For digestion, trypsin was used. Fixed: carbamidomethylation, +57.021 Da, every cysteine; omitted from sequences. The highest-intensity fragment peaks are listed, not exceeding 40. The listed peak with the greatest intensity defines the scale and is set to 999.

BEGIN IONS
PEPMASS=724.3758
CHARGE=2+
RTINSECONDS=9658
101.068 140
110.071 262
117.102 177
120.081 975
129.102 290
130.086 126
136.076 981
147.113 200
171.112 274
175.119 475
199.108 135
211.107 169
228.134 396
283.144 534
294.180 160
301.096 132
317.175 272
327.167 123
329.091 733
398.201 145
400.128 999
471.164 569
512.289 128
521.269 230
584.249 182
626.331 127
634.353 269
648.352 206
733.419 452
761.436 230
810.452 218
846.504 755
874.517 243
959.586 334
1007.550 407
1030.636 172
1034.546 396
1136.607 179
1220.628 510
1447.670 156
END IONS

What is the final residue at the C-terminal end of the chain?
R (arginine).

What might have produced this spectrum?
VQWCLICIISR (confidence 90%)

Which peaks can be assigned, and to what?
- y1, 175.119
- b2-NH3, 211.107
- b2, 228.134
- y5, 648.352
- y6, 761.436
- y7, 874.517
- y8, 1034.546
- y9, 1220.628